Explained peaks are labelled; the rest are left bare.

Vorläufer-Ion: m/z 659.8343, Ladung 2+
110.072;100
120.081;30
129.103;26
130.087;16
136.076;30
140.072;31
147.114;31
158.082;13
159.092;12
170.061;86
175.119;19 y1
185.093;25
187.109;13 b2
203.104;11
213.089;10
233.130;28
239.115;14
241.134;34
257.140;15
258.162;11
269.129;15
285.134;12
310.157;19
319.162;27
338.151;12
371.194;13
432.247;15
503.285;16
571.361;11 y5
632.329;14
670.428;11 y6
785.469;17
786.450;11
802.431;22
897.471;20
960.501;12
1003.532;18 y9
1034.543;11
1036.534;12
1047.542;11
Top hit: VSESMDVVLSPR, 90%
Monoisotopic mass: 1317.6599 Da | Mass error: -4.4 ppm | Cleavages seen: 5 of 11 | Order not shown by the fragments: V1-S2, S4-D6, V8-P11

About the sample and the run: Proteolysis: trypsin. For these spectra the fragmentation method was HCD.